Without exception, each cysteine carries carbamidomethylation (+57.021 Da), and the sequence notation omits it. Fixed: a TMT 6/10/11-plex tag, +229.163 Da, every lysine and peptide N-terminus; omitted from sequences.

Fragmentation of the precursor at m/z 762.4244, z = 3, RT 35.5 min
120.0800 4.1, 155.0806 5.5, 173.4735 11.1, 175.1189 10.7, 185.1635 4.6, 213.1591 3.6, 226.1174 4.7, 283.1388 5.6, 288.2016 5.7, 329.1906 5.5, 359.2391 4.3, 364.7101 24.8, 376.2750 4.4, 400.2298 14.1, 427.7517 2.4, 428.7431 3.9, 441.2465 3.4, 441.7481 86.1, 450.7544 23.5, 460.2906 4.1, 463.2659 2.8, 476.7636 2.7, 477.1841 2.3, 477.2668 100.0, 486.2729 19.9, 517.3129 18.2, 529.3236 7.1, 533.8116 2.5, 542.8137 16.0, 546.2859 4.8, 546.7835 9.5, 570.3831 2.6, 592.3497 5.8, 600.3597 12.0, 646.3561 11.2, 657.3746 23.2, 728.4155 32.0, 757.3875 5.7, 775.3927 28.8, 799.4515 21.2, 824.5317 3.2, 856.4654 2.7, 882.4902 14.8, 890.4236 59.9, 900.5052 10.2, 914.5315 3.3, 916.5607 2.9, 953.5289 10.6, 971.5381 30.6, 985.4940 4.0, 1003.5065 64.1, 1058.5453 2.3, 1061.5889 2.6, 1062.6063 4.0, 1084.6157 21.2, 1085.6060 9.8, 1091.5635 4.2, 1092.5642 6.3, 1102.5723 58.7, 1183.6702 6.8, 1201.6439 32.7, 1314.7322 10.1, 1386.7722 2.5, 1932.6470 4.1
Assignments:
| m/z | ion |
|---|---|
| 175.12 | y1 |
| 288.20 | y2 |
| 359.24 | y3 |
| 460.29 | y4 |
| 517.31 | y5 |
| 646.36 | y6 |
| 775.39 | y7 |
| 890.42 | y8 |
| 1003.51 | y9 |
| 1102.57 | y10 |
| 1201.64 | y11 |
| 1314.73 | y12 |
| 529.32 | b3 |
| 600.36 | b4 |
| 657.37 | b5 |
| 728.42 | b6 |
| 799.45 | b7 |
| 900.51 | b8 |
| 971.54 | b9 |
| 1084.62 | b10 |
| 1183.67 | b11 |
| 757.39 | y7-H2O |
| 985.49 | y9-H2O |
| 882.49 | b8-H2O |
| 953.53 | b9-H2O |
| 185.16 | internal-LV-CO |
| 213.16 | internal-LV |
Top candidate: EAVAGAATALVVLDEEGTALR (99%)
Modifications: only the fixed ones
Molecular formula: C96[13C]4H170N25[15N]O34
Precursor error: +1.6 ppm
Matched intensity: 55%
Bond coverage: 18 of 20
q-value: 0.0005
Source protein: Uncharacterized protein (CHLRE_12g495250v5, A0A2K3D212)
Protein positions: 242-262
Taxon: Chlamydomonas reinhardtii
Residues whose order the peaks leave open: E1-V3

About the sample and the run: Species: Chlamydomonas reinhardtii. The sample: material: extracellular vesicles from culture medium. The peptides result from digestion with trypsin. Spectra were acquired by HCD fragmentation; the instrument was Orbitrap Fusion.